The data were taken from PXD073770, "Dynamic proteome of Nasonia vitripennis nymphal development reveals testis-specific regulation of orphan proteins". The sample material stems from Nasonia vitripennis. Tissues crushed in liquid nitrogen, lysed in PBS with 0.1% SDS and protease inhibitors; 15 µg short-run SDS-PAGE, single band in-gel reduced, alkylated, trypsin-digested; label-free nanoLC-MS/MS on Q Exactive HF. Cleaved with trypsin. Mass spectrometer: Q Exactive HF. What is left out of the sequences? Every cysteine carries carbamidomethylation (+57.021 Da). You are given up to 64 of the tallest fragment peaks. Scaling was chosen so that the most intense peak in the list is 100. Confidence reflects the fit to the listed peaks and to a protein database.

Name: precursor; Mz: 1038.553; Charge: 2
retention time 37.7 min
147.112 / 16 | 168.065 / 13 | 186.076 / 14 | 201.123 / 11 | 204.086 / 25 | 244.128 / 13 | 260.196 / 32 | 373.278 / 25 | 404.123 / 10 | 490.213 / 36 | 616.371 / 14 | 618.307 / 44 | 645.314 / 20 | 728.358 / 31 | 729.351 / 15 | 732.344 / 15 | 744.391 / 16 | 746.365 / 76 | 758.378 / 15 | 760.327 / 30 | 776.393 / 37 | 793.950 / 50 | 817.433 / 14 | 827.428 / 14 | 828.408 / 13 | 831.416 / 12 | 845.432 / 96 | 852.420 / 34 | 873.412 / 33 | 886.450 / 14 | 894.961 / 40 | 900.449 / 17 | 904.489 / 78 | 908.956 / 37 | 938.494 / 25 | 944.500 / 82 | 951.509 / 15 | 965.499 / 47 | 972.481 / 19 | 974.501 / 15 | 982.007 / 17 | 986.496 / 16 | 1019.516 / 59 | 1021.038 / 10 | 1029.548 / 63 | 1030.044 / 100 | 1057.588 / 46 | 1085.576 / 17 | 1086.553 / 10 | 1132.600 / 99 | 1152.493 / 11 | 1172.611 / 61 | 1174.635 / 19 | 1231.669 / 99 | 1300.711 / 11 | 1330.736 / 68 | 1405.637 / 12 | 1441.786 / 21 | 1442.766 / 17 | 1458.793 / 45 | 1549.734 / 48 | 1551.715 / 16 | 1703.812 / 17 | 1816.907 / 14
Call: ISSSDKQVVLDKCNEIIK
Reliability: 99%
Molecular formula: C88H154N24O31S | Calculated monoisotopic mass: 2075.0933 Da | Share of listed intensity explained: 75% | Protein match: Heat shock 70 kDa protein cognate 4 (100114493, A0A7M6UWG2) | Protein positions: 562-579 | Measured neutral mass: 2075.091 Da | Order not fixed by the main ion series: S3-D5, N14-E15
Identified fragments: 147.112 y1, 201.123 b2, 244.128 int DK, 260.196 y2, 373.278 y3, 404.123 int CNE, 490.213 b5, 616.371 y5, 618.307 b6, 728.358 b7-H2O, 746.365 b7, 758.378 y6-H2O, 776.393 y6, 793.950 y13(2+), 827.428 b8-H2O, 828.408 b8-NH3, 845.432 b8, 852.420 b15(2+), 900.449 b16-NH3(2+), 904.489 y7, 908.956 b16(2+), 938.494 y16(2+), 944.500 b9, 965.499 b17(2+), 982.007 y17(2+), 1019.516 y8, 1029.548 precursor-H2O(2+), 1030.044 precursor-NH3(2+), 1057.588 b10, 1132.600 y9, 1172.611 b11, 1231.669 y10, 1300.711 b12, 1330.736 y11, 1458.793 y12, 1703.812 b15, 1816.907 b16